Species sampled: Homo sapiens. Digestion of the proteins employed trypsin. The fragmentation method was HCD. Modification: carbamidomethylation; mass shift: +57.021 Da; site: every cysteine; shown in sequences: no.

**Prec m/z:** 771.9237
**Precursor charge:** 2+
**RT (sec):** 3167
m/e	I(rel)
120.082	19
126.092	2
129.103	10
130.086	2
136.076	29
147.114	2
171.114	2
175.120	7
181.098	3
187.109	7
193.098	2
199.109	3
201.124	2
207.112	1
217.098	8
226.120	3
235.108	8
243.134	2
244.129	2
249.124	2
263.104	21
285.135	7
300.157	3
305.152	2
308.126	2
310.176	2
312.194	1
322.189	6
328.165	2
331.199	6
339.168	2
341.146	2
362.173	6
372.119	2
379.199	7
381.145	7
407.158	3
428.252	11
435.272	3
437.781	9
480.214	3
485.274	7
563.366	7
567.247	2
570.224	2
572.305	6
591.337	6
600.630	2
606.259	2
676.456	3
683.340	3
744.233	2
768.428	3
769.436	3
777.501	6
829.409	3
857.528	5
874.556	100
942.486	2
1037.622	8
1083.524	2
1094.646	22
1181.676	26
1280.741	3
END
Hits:
1. FDVSGYPTLKIFR, probability 0.99
Modified residues: none | Calculated monoisotopic mass: 1541.8242 Da | Cleavages seen: 11 of 12 | Protein's organism: Homo sapiens | Order not fixed by the main ion series: F1-D2
What each peak is:
* 120.082 = Imm-F
* 136.076 = Imm-Y
* 171.114 = internal PT-CO
* 175.120 = y(1)+
* 181.098 = internal PT-H2O
* 187.109 = internal VS
* 199.109 = internal PT
* 226.120 = internal VSG-H2O
* 235.108 = a(2)+
* 244.129 = internal VSG
* 263.104 = b(2)+
* 308.126 = internal SGY
* 312.194 = internal PTL
* 322.189 = y(2)+
* 362.173 = b(3)+
* 435.272 = y(3)+
* 437.781 = y(7)++
* 563.366 = y(4)+
* 591.337 = y(10)++
* 676.456 = y(5)+
* 777.501 = y(6)+
* 857.528 = y(7)-NH3+
* 874.556 = y(7)+
* 1037.622 = y(8)+
* 1094.646 = y(9)+
* 1181.676 = y(10)+
* 1280.741 = y(11)+